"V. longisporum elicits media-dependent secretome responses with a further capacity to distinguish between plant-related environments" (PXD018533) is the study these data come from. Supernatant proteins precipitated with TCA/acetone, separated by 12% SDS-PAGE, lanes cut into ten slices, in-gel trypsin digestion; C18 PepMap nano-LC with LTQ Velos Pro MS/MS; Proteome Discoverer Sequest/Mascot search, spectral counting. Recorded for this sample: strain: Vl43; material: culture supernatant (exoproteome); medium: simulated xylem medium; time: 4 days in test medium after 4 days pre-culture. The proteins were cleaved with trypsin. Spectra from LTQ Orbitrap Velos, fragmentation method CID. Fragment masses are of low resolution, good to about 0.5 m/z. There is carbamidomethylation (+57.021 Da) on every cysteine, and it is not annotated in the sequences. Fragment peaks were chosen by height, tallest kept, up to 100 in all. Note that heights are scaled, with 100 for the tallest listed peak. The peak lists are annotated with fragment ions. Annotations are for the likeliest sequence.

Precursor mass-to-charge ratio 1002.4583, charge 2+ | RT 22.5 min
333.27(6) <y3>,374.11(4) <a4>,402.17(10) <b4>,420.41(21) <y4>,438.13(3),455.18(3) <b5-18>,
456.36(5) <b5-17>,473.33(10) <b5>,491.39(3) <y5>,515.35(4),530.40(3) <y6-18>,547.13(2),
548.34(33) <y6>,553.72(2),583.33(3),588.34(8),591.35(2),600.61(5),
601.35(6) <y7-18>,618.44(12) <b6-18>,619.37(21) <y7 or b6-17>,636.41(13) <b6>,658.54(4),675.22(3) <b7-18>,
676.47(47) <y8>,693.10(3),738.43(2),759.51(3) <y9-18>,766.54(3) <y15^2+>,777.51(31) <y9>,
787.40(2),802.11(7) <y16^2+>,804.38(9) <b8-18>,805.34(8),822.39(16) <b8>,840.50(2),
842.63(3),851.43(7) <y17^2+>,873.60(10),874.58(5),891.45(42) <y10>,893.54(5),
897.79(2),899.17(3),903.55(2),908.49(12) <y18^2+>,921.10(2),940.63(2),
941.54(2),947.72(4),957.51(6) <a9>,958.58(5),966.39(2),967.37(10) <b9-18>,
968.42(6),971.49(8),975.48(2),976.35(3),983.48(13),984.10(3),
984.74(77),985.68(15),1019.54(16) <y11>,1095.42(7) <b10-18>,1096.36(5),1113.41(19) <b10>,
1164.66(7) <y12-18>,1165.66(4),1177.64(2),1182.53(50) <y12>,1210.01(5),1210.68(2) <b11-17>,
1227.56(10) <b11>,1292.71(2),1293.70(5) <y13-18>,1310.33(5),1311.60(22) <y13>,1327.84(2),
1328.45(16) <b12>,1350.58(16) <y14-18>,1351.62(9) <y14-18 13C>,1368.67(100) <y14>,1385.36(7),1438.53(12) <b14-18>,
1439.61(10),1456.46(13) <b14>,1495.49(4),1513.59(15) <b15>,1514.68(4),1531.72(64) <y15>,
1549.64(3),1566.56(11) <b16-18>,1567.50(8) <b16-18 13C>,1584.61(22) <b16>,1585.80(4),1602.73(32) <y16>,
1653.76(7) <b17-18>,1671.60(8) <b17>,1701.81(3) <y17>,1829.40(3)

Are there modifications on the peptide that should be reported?
No modification to report.

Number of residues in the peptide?
It has 20 residues.

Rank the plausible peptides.
TSNVAYGEYQNTGAGASGTR
Confidence in the match: 0.99

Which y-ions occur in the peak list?
y3, y4, y5, y6, y8, y9, y10, y11, y12, y13, y14, y15, y16, y17 and y18.

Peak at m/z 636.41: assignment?
m/z 636.41 is identified as b6, representing the first 6 residues (TSNVAY), charge 1+.

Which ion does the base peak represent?
The peak at m/z 1368.67 is the ion y14, which here means the last 14 residues (GEYQNTGAGASGTR), charge 1+.

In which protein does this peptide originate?
Pectinesterase (BN1708_004094, A0A0G4LVD8), residues 279 to 298; the same sequence is also encoded elsewhere (other genes: 4).